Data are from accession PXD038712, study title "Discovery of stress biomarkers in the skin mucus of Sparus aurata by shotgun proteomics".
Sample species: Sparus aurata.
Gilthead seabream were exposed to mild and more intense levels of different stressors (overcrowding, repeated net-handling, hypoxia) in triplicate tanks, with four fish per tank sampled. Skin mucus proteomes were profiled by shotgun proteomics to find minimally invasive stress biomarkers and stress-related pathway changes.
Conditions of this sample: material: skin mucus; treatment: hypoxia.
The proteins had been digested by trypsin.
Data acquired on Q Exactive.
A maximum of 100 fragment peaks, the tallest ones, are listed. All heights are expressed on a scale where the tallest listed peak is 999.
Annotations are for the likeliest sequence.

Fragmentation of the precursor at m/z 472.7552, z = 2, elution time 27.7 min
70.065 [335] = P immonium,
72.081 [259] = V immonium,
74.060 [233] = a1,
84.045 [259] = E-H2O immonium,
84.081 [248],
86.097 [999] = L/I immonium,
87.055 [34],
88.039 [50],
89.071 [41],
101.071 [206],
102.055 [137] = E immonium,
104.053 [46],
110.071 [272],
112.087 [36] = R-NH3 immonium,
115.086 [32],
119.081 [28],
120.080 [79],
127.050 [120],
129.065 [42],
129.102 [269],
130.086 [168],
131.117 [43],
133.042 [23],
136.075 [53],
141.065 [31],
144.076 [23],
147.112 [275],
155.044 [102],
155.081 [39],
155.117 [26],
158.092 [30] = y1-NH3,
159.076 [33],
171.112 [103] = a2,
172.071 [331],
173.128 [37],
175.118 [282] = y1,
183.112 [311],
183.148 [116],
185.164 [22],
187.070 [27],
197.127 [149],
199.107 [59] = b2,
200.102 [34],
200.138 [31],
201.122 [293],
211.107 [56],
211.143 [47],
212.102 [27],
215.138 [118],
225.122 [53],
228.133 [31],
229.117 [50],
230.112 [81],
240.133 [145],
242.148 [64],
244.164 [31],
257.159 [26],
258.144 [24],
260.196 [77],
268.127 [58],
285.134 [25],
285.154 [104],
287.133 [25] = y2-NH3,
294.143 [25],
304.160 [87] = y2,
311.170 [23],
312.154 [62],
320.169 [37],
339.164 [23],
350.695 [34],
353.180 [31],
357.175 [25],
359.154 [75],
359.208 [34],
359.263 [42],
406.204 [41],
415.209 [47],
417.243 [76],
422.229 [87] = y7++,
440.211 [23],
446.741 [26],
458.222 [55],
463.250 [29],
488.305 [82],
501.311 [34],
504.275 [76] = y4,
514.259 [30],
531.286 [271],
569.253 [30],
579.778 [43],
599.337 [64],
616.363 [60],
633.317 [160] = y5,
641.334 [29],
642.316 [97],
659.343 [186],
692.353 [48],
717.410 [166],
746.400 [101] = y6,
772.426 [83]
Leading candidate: TPIETVER - probable, 95%
Modifications: none
Calculated mass: 943.4975 Da
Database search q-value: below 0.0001
Protein: Fucose mutarotase (FUOM, A0A671YJT1)
Likely co-fragmented peptide: GNLQNLER, charge 2, m/z 472.25; its peaks: b2 172.071, b3 285.154, y3 417.243, y4 531.286, y5 659.343, y6 772.426